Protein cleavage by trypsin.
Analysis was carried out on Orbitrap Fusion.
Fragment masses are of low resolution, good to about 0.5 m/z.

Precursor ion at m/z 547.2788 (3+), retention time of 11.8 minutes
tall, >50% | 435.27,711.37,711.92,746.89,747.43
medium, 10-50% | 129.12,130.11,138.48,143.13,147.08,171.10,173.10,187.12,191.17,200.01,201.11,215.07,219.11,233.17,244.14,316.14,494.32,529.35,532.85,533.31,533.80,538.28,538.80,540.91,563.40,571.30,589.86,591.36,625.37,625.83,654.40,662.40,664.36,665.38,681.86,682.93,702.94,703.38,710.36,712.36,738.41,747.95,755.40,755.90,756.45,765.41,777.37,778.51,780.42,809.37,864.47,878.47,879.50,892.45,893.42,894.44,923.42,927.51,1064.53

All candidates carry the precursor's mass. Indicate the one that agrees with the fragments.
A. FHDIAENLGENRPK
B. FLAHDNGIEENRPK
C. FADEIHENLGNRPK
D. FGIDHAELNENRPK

Candidate C. b and y ions with a match: 8 for A, 8 for B, 12 for C and 7 for D.

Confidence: 99%
Fragment assignments: 711.37 y12(2+) | 746.89 y13(2+) | 191.17 a2 | 129.12 y1-18 | 532.85 y9(2+) | 201.11 b2-18 or y3(2+) | 927.51 y8 | 571.30 y5 | 244.14 y2 | 1064.53 y9 | 316.14 b3-18 | 219.11 b2 | 147.08 y1